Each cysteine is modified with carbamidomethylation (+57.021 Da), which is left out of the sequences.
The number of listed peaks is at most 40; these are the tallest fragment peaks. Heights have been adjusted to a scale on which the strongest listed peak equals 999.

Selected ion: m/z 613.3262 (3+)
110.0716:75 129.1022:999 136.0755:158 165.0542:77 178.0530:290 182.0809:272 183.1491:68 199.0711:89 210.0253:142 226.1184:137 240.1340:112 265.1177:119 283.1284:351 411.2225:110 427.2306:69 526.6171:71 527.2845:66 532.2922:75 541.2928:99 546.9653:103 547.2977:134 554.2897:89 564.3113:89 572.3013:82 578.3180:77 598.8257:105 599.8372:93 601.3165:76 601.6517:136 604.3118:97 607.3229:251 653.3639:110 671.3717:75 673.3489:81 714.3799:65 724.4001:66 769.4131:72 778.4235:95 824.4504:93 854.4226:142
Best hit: ESLKNVANKSDLQKTY, high, 90%
PTMs: none
Molecular formula: C79H132N22O28
Precursor error: -0.7 ppm
Species: Homo sapiens
Neutral mass: 1836.957 Da
Assigned peaks: {"283.13": "y2", "182.08": "y1", "607.32": "parent-18^3", "136.08": "Y immonium", "854.42": "y7", "265.12": "y2-18", "411.22": "y3", "653.36": "b6-18", "778.42": "b14^2", "199.07": "b2-18", "554.29": "b5-18", "572.30": "b5", "671.37": "b6", "769.41": "b14-18^2", "724.40": "b7-18", "527.28": "b10-18^2", "714.38": "b13^2"}

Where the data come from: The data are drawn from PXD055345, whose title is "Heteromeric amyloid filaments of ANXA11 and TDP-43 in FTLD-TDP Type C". The sample material stems from Homo sapiens. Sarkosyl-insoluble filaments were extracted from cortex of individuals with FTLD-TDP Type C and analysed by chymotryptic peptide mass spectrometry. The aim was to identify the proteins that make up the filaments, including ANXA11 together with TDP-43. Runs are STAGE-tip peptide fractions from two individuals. Conditions of this sample: material: prefrontal cortex, sarkosyl-insoluble filament extract; clinical group: FTLD-TDP type C; extract: sarkosyl-insoluble, chymotrypsin digest; fraction: 2. The enzyme used for digestion was chymotrypsin. Run on Q Exactive Plus, fragmented with HCD.